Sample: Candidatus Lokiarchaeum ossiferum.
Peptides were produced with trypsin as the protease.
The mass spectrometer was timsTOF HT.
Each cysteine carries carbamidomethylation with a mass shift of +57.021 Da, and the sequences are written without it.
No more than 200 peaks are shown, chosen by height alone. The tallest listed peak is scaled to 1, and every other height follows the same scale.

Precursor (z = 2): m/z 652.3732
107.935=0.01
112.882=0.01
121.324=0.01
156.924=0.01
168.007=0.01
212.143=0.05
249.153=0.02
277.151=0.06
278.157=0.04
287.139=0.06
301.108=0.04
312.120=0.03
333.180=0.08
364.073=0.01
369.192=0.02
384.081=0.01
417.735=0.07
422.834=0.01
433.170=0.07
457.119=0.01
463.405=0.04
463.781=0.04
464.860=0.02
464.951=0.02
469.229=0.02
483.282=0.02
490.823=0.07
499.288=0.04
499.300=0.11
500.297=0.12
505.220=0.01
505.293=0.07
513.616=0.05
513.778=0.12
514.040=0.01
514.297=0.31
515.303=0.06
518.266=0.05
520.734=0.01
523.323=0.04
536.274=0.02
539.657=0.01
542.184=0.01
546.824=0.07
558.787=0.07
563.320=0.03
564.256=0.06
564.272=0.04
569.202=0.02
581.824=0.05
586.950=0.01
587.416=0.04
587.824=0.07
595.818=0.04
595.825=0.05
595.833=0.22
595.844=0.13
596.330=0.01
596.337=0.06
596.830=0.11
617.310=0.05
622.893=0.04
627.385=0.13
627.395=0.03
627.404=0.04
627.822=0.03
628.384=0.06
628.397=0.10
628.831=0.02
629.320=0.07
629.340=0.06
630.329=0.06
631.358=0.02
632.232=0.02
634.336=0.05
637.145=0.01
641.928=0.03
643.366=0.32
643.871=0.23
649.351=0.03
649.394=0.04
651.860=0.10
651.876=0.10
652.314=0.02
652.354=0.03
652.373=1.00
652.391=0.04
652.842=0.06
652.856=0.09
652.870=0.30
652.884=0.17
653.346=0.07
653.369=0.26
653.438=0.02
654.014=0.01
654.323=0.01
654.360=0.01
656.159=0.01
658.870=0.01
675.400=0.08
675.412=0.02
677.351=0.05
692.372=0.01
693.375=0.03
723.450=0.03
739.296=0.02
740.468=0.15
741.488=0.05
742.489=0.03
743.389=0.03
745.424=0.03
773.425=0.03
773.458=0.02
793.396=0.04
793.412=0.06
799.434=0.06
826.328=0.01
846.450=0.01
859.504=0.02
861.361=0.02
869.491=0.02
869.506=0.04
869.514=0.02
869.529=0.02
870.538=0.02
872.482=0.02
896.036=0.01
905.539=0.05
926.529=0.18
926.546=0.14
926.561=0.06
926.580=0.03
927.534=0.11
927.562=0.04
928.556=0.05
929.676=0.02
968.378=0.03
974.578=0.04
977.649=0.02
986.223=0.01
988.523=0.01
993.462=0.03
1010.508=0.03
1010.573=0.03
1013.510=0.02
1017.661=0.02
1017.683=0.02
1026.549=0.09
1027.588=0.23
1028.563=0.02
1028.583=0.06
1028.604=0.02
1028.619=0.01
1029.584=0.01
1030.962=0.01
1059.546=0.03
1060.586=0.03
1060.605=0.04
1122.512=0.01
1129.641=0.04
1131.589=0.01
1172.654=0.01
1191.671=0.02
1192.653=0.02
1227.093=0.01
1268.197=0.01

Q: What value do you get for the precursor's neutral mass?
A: 1302.732 Da, calculated as (m/z − 1.00728) × 2.

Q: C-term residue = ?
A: Arginine [R].

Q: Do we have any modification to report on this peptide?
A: No, there is none to report.

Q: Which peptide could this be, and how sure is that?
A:
1. IYTGEIKPNIR 0.99

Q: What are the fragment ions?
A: 277.151 = b2+, 463.781 = y8++, 499.300 = y4+, 505.293 = y9-H2O++, 514.297 = y9++, 536.274 = a5+, 564.272 = b5+, 595.833 = y10++, 596.330 = y10++ iso1, 596.337 = y10++ iso1, 627.395 = y5+, 643.366 = precursor-H2O++, 643.871 = precursor-H2O++ iso1, 652.373 = precursor++, 677.351 = b6+, 723.450 = y6-NH3+, 740.468 = y6+, 869.514 = y7+, 926.546 = y8+, 1010.573 = y9-NH3+, 1027.588 = y9+, 1028.583 = y9+ iso1, 1029.584 = y9+ iso2, 1129.641 = b10+, 1172.654 = y10-H2O+

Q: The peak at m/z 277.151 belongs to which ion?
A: Peak at m/z 277.151, assigned b2+: the first 2 residues (IY), charge 1+.